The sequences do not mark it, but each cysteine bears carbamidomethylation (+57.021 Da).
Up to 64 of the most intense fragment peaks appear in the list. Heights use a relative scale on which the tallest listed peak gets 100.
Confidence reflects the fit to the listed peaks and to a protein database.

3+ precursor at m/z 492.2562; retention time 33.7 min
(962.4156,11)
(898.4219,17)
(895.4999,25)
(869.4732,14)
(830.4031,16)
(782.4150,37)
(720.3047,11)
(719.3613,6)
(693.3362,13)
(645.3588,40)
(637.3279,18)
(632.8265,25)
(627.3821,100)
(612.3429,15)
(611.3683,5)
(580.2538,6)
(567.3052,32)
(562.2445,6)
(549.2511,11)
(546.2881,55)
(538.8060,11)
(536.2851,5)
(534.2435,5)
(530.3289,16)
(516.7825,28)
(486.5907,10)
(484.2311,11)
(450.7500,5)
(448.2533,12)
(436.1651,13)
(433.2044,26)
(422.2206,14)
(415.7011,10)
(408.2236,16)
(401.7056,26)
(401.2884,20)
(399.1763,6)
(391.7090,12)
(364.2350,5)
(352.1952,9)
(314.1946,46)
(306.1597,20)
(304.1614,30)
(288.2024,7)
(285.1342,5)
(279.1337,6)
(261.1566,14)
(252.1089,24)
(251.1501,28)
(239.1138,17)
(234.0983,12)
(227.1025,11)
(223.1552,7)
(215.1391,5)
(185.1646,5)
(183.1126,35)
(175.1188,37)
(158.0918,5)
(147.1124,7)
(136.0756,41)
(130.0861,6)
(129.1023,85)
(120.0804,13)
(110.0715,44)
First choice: (pyro)-QVMTHLHVIEER (almost certain)
Modified residues: cyclisation to pyroglutamate on the N-terminus | Calculated monoisotopic mass: 1473.7398 Da | Bonds covered: 10 of 11 | Taxon: Homo sapiens | Neutral mass: 1473.747 Da
Annotation: y1 at 175.1188, y2 at 304.1614, y3 at 433.2044, y4 at 546.2881, y5 at 645.3588, y6 at 782.4150, y6^2+ at 391.7090, y7 at 895.4999, y7^2+ at 448.2533, y8^2+ at 516.7825, y9^2+ at 567.3052, y10^2+ at 632.8265, y10^3+ at 422.2206, b5 at 580.2538, b6 at 693.3362, b7 at 830.4031, b7^2+ at 415.7011, y1-NH3 at 158.0918, b5-H2O at 562.2445, a2 at 183.1126, HL-CO internal at 223.1552, TH internal at 239.1138, HL internal at 251.1501, THL internal at 352.1952, H immonium at 110.0715

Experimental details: The sample material stems from Homo sapiens. Frag. method: HCD.